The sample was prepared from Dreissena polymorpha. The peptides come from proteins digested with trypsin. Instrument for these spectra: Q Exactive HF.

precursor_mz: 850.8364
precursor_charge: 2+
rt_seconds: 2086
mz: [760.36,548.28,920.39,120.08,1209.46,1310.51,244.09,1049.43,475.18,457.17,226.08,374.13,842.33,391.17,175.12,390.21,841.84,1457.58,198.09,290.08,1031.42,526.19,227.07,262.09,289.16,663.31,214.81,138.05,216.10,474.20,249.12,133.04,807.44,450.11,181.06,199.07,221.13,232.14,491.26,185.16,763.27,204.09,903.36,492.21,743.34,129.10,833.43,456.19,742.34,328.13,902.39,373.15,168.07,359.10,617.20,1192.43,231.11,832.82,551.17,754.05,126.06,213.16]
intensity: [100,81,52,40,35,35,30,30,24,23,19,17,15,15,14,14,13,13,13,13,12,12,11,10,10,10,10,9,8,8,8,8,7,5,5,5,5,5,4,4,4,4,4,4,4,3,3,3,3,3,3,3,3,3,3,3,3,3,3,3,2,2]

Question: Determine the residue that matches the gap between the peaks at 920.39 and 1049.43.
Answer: Subtraction gives 129.04, which matches the residue mass of glutamate (E) (129.04).

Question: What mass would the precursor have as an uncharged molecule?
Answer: Taking the proton mass 1.00728 off the m/z and then multiplying by 2 gives 1699.658 Da.

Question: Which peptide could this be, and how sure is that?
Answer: QDFTC[+57.0215]EC[+57.0215]PDGTTGGR
Match probability: 99%
Other candidates: nothing close

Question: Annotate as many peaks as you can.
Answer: y8 (760.36), y6 (548.28), y9 (920.39), imm. F (120.08), y11 (1209.46), y12 (1310.51), b2 (244.09), y10 (1049.43), b4-NH3 (475.18), b2-H2O (226.08), b3-NH3 (374.13), p-NH3++ (842.33), y1 (175.12), y4 (390.21), p-H2O++ (841.84), y13 (1457.58), int. C[+57.0215]E (290.08), y10-H2O (1031.42), b2-NH3 (227.07), int. TC[+57.0215] (262.09), y3 (289.16), y7 (663.31), a2 (216.10), b4-H2O (474.20), int. FT (249.12), imm. C(cam) (133.04), int. C[+57.0215]EC[+57.0215] (450.11), int. FT-CO (221.13), y2 (232.14), y5 (491.26), b6-H2O (763.27), y9-NH3 (903.36), b4 (492.21), y8-H2O (742.34), y9-H2O (902.39), b3-H2O (373.15), y11-NH3 (1192.43), int. FT-H2O (231.11)